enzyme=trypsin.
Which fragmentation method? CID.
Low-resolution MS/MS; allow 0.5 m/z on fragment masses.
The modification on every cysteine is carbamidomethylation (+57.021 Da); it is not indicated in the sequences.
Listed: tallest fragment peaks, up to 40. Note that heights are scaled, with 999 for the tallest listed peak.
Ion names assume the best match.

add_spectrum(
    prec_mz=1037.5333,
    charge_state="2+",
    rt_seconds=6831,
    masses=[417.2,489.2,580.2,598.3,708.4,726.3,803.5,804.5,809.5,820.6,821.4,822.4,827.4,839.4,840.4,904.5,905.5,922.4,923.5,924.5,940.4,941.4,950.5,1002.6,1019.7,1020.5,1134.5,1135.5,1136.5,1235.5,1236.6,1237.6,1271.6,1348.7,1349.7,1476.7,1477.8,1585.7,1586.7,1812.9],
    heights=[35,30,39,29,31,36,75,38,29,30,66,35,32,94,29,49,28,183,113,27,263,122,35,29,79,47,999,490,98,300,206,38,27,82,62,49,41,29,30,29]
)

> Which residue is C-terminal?
Arginine, R.

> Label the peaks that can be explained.
489.2 (y4), 803.5 (y7 +SNI), 950.5 (y8 +F), 1134.5 (y10 +PS), 1235.5 (y11 +T), 1348.7 (y12 +L), 1476.7 (y13 +Q), 820.6 (y14++ +Y), 598.3 (b5), 726.3 (b6 +Q), 839.4 (b7 +L), 940.4 (b8 +T), 1271.6 (b11 +PSF), 1585.7 (b14 +SNI), 1812.9 (b16 +QV), 417.2 (b4-H2O), 580.2 (b5-H2O), 708.4 (b6-H2O), 821.4 (b7-H2O), 922.4 (b8-H2O), 804.5 (y7 M+1), 840.4 (b7 M+1), 941.4 (b8 M+1), 1135.5 (y10 M+1), 1236.6 (y11 M+1), 1349.7 (y12 M+1), 1477.8 (y13 M+1), 1586.7 (b14 M+1)

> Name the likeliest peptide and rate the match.
SYIAYQLTPSFSNIQVSR, almost certain

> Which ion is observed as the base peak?
The peak at m/z 1134.5 is the ion y10, which here means the last 10 residues (PSFSNIQVSR), charge 1+.

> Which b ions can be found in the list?
b5, b6, b7, b8, b11, b14 and b16.

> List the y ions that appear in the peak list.
y4, y7, y8, y10, y11, y12, y13 and y14.

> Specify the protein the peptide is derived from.
Sorting nexin-33 (CGI_10012219, K1PNG7), residues 321 to 338; it is shared, with other genes numbering 3.